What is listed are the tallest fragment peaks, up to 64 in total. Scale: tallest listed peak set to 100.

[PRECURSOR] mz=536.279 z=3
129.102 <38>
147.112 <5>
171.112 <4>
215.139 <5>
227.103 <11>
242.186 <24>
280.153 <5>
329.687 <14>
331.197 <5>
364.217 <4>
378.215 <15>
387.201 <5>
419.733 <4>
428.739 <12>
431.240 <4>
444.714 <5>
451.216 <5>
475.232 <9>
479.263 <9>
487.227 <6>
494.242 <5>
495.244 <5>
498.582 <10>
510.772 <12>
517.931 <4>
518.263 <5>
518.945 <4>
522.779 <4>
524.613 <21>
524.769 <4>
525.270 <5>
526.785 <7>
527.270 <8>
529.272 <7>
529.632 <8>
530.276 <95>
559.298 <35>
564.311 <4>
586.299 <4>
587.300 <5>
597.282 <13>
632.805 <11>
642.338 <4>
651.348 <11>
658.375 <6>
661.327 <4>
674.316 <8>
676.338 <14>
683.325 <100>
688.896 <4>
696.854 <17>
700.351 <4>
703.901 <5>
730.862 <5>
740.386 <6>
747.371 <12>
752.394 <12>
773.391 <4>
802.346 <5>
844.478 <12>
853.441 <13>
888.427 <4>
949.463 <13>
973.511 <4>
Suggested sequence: LKTAGFTDDVGAFHK
Match confidence: very strong, 99%
Monoisotopic mass: 1605.8151 Da; Intensity explained: 59%; Bonds covered: 10 of 14; Measured neutral mass: 1605.815 Da
Assignments: {"147.11": "y1", "431.24": "y3", "559.30": "y5", "280.15": "y5^2+", "329.69": "y6^2+", "773.39": "y7", "387.20": "y7^2+", "888.43": "y8", "444.71": "y8^2+", "597.28": "y11^2+", "632.81": "y12^2+", "683.33": "y13^2+", "747.37": "y14^2+", "498.58": "y14^3+", "242.19": "b2", "949.46": "b9", "475.23": "b9^2+", "524.77": "b10^2+", "730.86": "b14^2+", "129.10": "y1-H2O", "674.32": "y13-H2O^2+", "530.28": "precursor-H2O^3+", "525.27": "b10^2+ isotope"}
Apparently also in the isolation window: KKPGAC[Carbamidomethyl]ITTSELFR, charge 3, m/z 536.62; its peaks: y4 564.31, b6 642.34, y5 651.35, y6 752.39, y7 853.44

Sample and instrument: Dissociation method: HCD. Origin: chemical peptide synthesis.